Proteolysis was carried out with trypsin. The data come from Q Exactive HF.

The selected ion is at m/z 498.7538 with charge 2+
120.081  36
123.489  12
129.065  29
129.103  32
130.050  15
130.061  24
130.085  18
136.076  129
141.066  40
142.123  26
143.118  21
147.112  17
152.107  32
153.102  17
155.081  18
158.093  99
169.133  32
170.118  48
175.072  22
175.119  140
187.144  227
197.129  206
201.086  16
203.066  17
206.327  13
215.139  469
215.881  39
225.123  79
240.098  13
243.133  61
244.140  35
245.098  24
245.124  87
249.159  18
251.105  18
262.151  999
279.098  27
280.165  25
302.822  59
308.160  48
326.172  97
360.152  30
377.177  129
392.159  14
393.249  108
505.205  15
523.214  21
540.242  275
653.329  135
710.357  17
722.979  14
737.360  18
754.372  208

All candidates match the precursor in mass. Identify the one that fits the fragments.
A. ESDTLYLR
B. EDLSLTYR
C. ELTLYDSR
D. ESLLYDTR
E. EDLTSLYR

Option C: ELTLYDSR.

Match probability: 99%
Annotation:
175.119: y1
262.151: y2
377.177: y3
540.242: y4
653.329: y5
754.372: y6
243.133: b2
158.093: y1-NH3
244.140: y2-H2O
245.124: y2-NH3
360.152: y3-NH3
523.214: y4-NH3
225.123: b2-H2O
326.172: b3-H2O
215.139: a2
175.072: internal-DS-CO
203.066: internal-DS
251.105: internal-YD-CO
279.098: internal-YD
136.076: Imm-Y